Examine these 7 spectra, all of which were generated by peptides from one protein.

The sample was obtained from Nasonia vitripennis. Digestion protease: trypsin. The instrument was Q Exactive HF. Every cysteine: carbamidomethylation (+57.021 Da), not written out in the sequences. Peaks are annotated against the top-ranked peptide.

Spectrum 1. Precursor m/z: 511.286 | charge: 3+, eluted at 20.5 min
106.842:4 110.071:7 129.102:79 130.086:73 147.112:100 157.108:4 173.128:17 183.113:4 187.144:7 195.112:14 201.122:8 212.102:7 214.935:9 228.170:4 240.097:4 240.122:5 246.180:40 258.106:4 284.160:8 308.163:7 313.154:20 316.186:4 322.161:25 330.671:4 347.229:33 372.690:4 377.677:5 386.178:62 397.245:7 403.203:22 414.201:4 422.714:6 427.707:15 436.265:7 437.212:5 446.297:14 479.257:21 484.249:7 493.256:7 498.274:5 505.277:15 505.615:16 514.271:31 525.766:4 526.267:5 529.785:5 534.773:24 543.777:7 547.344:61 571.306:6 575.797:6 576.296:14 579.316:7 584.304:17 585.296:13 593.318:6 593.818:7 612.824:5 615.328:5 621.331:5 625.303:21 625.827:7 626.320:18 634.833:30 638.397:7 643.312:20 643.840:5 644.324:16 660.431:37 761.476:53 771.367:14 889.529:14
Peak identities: 129.102 y1-H2O, 130.086 y1-NH3, 147.112 y1, 173.128 TV-CO internal, 183.113 TV-H2O internal, 201.122 TV internal, 228.170 y2-H2O, 240.097 EQ-H2O internal, 246.180 y2, 258.106 EQ internal, 313.154 b5-H2O^2+, 316.186 TLT internal, 322.161 b5^2+, 347.229 y3, 377.677 b6-NH3^2+, 386.178 b3, 427.707 b7-H2O^2+, 436.265 y8-H2O^2+, 446.297 y4, 484.249 b8-H2O^2+, 493.256 b8^2+, 505.277 precursor-H2O^3+, 505.615 precursor-NH3^3+, 514.271 b4, 534.773 b9-H2O^2+, 543.777 b9^2+, 547.344 y5, 584.304 b10-H2O^2+, 593.318 b10^2+, 593.818 b10^2+ iso1, 625.303 b5-H2O, 634.833 b11-H2O^2+, 643.312 b5, 643.840 b11^2+, 660.431 y6, 761.476 y7, 771.367 b6, 889.529 y8
Ranking:
1) RNDKEQTLTVTVK	0.99

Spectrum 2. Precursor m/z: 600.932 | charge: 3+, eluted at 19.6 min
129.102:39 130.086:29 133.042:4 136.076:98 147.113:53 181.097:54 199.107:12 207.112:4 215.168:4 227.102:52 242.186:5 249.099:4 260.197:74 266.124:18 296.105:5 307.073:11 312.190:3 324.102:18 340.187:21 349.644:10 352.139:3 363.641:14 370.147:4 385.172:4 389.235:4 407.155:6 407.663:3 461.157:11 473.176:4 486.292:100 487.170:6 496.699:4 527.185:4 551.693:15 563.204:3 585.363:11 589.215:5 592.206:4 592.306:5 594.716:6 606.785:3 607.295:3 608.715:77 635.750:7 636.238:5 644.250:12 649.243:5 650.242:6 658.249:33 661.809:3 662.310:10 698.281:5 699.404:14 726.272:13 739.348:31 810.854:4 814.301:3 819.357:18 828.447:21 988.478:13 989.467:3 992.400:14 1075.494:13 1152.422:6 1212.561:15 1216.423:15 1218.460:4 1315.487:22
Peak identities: 129.102 y1-H2O, 130.086 y1-NH3, 133.042 immonium C(cam), 136.076 immonium Y, 147.113 y1, 199.107 PE-CO internal, 227.102 PE internal, 242.186 y2-H2O, 260.197 y2, 266.124 HQ internal, 296.105 a2, 324.102 b2, 340.187 PEI internal, 363.641 b5^2+, 389.235 y3, 407.155 b6^2+, 461.157 b3, 486.292 y4, 487.170 b7^2+, 551.693 b8^2+, 585.363 y5, 589.215 b4, 606.785 y10^2+, 608.715 b9^2+, 649.243 b10-H2O^2+, 658.249 b10^2+, 661.809 y11-H2O^2+, 662.310 y11-NH3^2+, 698.281 a5, 699.404 y6, 726.272 b5, 739.348 y12^2+, 810.854 y13-NH3^2+, 819.357 y13^2+, 828.447 y7, 988.478 y8, 1075.494 y9, 1212.561 y10, 1216.423 b9, 1315.487 b10
Ranking:
1) YCHQHSCENVPEIK	0.99

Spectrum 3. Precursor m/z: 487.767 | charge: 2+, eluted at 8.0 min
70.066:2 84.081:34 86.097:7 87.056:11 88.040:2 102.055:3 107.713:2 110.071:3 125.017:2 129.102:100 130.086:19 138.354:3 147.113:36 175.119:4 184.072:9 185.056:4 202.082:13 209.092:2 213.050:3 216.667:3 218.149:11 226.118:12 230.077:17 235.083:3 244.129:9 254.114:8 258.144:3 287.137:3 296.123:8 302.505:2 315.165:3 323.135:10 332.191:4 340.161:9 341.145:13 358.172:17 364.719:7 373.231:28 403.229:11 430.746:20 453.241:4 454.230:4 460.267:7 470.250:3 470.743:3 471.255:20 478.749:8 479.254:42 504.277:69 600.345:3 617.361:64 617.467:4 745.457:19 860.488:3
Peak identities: 84.081 immonium K-NH3, 86.097 immonium L/I, 87.056 a1, 88.040 immonium D, 129.102 y1-H2O, 130.086 y1-NH3, 147.113 y1, 202.082 a2, 213.050 b2-NH3, 218.149 y2, 230.077 b2, 244.129 y5-NH3^2+, 287.137 TAN internal, 315.165 y3-NH3, 332.191 y3, 340.161 b3-H2O, 341.145 b3-NH3, 358.172 b3, 364.719 y7-NH3^2+, 373.231 y7^2+, 403.229 y4, 430.746 y8^2+, 453.241 b4-H2O, 454.230 b4-NH3, 471.255 b4, 479.254 precursor-NH3^2+, 504.277 y5, 617.361 y6, 745.457 y7, 860.488 y8
Ranking:
1) NDKITANAK	0.99

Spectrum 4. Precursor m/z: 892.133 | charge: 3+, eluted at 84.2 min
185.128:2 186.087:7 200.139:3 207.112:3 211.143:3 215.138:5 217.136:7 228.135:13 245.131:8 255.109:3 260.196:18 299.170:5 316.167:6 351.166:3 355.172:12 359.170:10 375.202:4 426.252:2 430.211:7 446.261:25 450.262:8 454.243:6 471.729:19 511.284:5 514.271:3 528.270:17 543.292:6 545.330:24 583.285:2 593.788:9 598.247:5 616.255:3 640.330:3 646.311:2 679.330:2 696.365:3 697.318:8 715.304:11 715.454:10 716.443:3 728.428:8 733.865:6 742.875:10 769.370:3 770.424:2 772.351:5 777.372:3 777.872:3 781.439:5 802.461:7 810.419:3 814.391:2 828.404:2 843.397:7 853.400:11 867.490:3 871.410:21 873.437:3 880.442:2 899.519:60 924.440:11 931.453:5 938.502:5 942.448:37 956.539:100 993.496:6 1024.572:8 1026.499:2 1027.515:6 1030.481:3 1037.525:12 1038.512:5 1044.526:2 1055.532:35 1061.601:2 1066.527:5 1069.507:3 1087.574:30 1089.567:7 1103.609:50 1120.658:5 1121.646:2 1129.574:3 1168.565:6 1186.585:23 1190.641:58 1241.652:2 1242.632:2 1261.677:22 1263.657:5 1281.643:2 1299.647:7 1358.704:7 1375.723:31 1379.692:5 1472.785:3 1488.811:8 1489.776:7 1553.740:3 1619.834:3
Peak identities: 185.128 AI internal, 186.087 NA internal, 200.139 LN-CO internal, 217.136 IM-CO internal, 228.135 LN internal, 245.131 IM internal, 260.196 y2, 299.170 LNA internal, 316.167 AIM internal, 430.211 MLNA internal, 446.261 y4, 450.262 y9^2+, 471.729 b9^2+, 511.284 PSGIVG internal, 528.270 b10^2+, 543.292 y11-H2O^2+, 545.330 y5, 593.788 b11^2+, 598.247 b5-H2O, 616.255 b5, 697.318 b6-H2O, 733.865 b14-H2O^2+, 742.875 b14^2+, 772.351 b7, 777.372 b15-H2O^2+, 777.872 b15-NH3^2+, 802.461 y8, 810.419 y16^2+, 853.400 b8-H2O, 871.410 b8, 899.519 y9, 924.440 b9-H2O, 942.448 b9, 956.539 y10, 1037.525 b10-H2O, 1038.512 b10-NH3, 1055.532 b10, 1103.609 y11, 1168.565 b11-H2O, 1186.585 b11, 1190.641 y12, 1261.677 y13, 1281.643 b12-H2O, 1299.647 b12, 1358.704 y14-NH3, 1375.723 y14, 1488.811 y15, 1553.740 b15-H2O, 1619.834 y16
Ranking:
1) ENDKEVGVAIMLNASFGPSGIVGELK	0.99

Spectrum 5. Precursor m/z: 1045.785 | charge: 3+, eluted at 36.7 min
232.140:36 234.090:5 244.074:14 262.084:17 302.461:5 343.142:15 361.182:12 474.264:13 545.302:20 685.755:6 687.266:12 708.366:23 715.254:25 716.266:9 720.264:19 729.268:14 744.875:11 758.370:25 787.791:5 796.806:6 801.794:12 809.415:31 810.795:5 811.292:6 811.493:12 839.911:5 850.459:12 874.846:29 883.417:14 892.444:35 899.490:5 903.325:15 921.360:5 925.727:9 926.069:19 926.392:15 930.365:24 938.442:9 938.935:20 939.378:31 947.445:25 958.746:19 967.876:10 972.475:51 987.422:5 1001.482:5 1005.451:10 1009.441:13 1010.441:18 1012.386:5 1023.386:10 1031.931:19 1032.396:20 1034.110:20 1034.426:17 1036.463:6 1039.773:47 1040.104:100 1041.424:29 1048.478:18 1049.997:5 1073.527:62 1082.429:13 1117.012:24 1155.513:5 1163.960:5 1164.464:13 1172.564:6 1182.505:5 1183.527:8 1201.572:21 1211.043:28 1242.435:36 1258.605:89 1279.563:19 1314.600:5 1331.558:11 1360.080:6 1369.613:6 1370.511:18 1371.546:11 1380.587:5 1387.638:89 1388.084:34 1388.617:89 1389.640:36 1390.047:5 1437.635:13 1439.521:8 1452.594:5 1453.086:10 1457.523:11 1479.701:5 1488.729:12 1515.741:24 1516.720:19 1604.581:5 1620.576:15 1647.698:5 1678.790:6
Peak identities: 232.140 y2, 234.090 a2, 244.074 b2-H2O, 262.084 b2, 343.142 b3-H2O, 361.182 y3, 474.264 y4, 545.302 y5, 685.755 b12^2+, 687.266 a6, 708.366 y6, 715.254 b6, 720.264 b13-H2O^2+, 729.268 b13^2+, 758.370 y13^2+, 801.794 b14-H2O^2+, 809.415 y7, 810.795 b14^2+, 811.292 b14^2+ iso1, 839.911 y14^2+, 874.846 b15^2+, 883.417 y15^2+, 903.325 b8, 925.727 y24^3+, 926.069 y24^3+ iso1, 930.365 b16-H2O^2+, 938.442 y16-H2O^2+, 938.935 y16-NH3^2+, 939.378 b16^2+, 947.445 y16^2+, 967.876 b17^2+, 972.475 y8, 1023.386 b18-NH3^2+, 1039.773 precursor-H2O^3+, 1040.104 precursor-NH3^3+, 1048.478 y18^2+, 1073.527 y9, 1082.429 b19^2+, 1117.012 y19^2+, 1163.960 b20^2+, 1164.464 b20^2+ iso1, 1201.572 y10, 1211.043 y21^2+, 1242.435 b11, 1258.605 y11, 1279.563 y22^2+, 1331.558 b23^2+, 1369.613 y12-H2O, 1370.511 b12, 1387.638 y12, 1388.084 b24^2+, 1437.635 y25^2+, 1439.521 b13-H2O, 1452.594 b25^2+, 1453.086 b25^2+ iso1, 1457.523 b13, 1515.741 y13, 1620.576 b14, 1678.790 y14
Ranking:
1) CTVGCHGMHSDQSYKEGQTYTYALEGR	0.99

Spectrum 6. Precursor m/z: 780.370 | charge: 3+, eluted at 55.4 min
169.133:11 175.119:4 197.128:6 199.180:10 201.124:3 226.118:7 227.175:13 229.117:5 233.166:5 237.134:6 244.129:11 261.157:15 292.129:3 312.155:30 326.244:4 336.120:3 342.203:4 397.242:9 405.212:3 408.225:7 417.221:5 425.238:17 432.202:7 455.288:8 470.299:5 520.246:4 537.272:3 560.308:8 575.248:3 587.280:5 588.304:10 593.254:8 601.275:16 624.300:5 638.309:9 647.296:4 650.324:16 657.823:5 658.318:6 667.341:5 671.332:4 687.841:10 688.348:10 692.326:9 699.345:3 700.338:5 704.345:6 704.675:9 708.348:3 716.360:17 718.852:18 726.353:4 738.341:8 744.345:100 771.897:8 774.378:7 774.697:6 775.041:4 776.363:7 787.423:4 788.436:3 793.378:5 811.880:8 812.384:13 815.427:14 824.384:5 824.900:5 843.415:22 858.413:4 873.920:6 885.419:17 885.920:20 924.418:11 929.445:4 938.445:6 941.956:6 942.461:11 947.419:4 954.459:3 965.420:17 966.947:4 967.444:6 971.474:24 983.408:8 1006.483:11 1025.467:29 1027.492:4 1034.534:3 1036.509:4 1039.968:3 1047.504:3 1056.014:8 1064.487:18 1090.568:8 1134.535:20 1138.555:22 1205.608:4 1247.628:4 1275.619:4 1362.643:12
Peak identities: 244.129 y2-NH3, 261.157 y2, 336.120 b3, 408.225 y3, 520.246 y4-NH3, 537.272 y4, 575.248 b5-H2O, 593.254 b5, 601.275 b11^2+, 624.300 y5, 638.309 y10^2+, 657.823 b12^2+, 687.841 y11^2+, 688.348 y11^2+ iso1, 692.326 b6, 699.345 b13-H2O^2+, 708.348 b13^2+, 738.341 y6, 774.378 precursor-H2O^3+, 774.697 precursor-NH3^3+, 793.378 b7, 824.384 y14^2+, 858.413 b15^2+, 873.920 y15^2+, 924.418 y7, 929.445 y16-H2O^2+, 938.445 y16^2+, 947.419 b9-H2O, 965.420 b9, 1025.467 y8, 1039.968 b18^2+, 1064.487 b10, 1138.555 y9, 1275.619 y10
Ranking:
1) YGDKEVTGDVHLTWNSEFNK	0.99
Probably co-isolated: PVDLYQVPGSAPCR/2 at m/z 779.89, with 175.119 y1, 197.128 b2, 312.155 b3, 425.238 b4, 432.202 y3, 588.304 b5, 647.296 y6, 716.360 b6, 744.345 y7, 815.427 b7, 843.415 y8, 971.474 y9, 1134.535 y10, 1247.628 y11, 1362.643 y12

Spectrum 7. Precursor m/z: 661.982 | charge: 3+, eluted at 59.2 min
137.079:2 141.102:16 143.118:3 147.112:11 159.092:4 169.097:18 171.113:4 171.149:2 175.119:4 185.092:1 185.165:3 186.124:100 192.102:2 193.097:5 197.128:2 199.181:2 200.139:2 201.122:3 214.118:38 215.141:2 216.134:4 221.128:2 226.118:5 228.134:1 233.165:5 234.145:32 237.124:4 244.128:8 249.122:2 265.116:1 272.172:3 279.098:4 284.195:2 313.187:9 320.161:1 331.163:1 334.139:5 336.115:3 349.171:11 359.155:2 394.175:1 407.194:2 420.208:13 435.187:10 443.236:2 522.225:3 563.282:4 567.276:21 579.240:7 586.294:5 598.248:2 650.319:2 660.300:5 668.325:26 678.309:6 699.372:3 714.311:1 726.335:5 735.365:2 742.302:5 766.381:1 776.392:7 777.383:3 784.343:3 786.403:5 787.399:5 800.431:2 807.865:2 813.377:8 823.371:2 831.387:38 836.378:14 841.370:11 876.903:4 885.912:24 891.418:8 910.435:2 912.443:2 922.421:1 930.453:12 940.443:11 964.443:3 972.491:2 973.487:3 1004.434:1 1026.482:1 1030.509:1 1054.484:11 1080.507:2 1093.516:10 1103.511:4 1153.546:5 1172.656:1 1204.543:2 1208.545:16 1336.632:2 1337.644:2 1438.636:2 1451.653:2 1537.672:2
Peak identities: 147.112 y1, 186.124 a2, 214.118 b2, 216.134 y2-H2O, 221.128 TF-CO internal, 234.145 y2, 237.124 YT-CO internal, 244.128 DK internal, 249.122 TF internal, 265.116 YT internal, 279.098 YD internal, 313.187 b3, 320.161 VGY internal, 331.163 y3-H2O, 334.139 FAD internal, 336.115 GYD internal, 349.171 y3, 359.155 DKD internal, 407.194 y7-H2O^2+, 420.208 y4, 435.187 VGYD internal, 567.276 y5, 650.319 y6-H2O, 668.325 y6, 726.335 y12^2+, 776.392 b7, 807.865 y13^2+, 813.377 y7-H2O, 831.387 y7, 836.378 y14^2+, 876.903 y15-H2O^2+, 885.912 y15^2+, 891.418 b8, 912.443 y8-H2O, 930.453 y8, 1026.482 a9, 1054.484 b9, 1093.516 y9, 1153.546 b10, 1208.545 y10, 1336.632 y11, 1337.644 y11 iso1, 1451.653 y12
Ranking:
1) NVVGYDKDYVYTFADSK	0.99

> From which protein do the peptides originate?
Apolipophorins (100120378, A0A7M7G5E8).